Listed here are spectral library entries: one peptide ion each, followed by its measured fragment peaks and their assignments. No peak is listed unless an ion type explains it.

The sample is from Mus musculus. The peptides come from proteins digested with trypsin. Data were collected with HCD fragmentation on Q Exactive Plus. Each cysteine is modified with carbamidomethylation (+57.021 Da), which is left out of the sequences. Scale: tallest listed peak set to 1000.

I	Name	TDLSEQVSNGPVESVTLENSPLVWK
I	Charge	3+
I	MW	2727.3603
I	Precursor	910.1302
Product m/z;Height;Annotation
187.144;365;int. TL-CO
197.128;78;int. PV
199.071;91;b2-H2O+
201.123;184;int. LS
211.144;174;int. PL
215.138;282;int. TL
217.082;353;b2+
228.134;104;int. QV
243.133;85;int. LE
310.212;214;int. PLV
326.170;198;int. PVE
330.165;220;b3+
333.191;1000;y2+
345.139;214;int. SEQ
399.187;200;b4-H2O+
413.201;71;int. PVES
417.196;92;b4+
432.260;239;y3+
528.228;189;b5-H2O+
546.240;182;b5+
642.397;455;y5+
656.281;148;b6-H2O+
674.293;348;b6+
729.427;246;y6+
755.355;258;b7-H2O+
773.367;608;b7+
843.476;566;y7+
954.498;80;y8-H2O+
955.490;99;y8-NH3+
972.517;786;y8+
1031.465;202;b10+
1085.592;452;y9+
1169.622;97;y10-NH3+
1186.647;854;y10+
1210.563;174;b12-NH3+
1372.737;247;y12+
Estimated confidence: near certain

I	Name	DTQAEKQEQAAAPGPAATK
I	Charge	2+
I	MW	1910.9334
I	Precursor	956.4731
Product m/z;Height;Annotation
240.134;37;int. AAP
248.161;57;y2+
319.196;43;y3+
323.170;99;int. APGP
327.128;38;b3-H2O+
345.140;131;b3+
394.207;108;int. PGPAA
416.176;94;b4+
487.285;124;y5+
495.253;39;int. PGPAAT
544.305;56;y6+
545.218;52;b5+
623.351;43;y7-H2O+
641.360;1000;y7+
673.318;29;b6+
684.358;30;y14++
712.398;214;y8+
783.365;23;b7-H2O+
783.427;26;y9+
801.370;94;b7+
854.470;108;y10+
930.429;48;b8+
947.460;89;parent-H2O++
982.543;36;y11+
1111.554;134;y12+
1200.557;46;b11+
1222.601;92;y13-NH3+
1239.635;38;y13+
1254.574;27;b12-NH3+
1271.572;172;b12+
1367.718;56;y14+
1496.754;34;y15+
Estimated confidence: near certain

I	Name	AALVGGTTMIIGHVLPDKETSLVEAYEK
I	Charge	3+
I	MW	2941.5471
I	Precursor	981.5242
Product m/z;Height;Annotation
211.144;275;int. LP
213.159;72;int. LV
256.166;1000;b3+
258.146;43;y2-H2O+
327.238;191;a4+
355.236;57;b4+
407.242;43;int. IGHV
412.257;52;b5+
439.217;64;y3+
510.255;235;y4+
639.291;85;y5+
738.363;59;y6+
957.998;77;y17++
1014.538;251;y18++
1039.522;62;y9+
1071.071;102;y19++
1128.088;63;y20-NH3++
1136.587;92;y20++
1237.662;122;y22++
1266.153;180;y23++
1285.665;172;y24-H2O++
1294.674;803;y24++
1344.201;193;y25++
1344.698;384;y25++ iso1
1508.741;463;y13+
1621.840;211;y14+
1622.847;238;y14+ iso1
Estimated confidence: near certain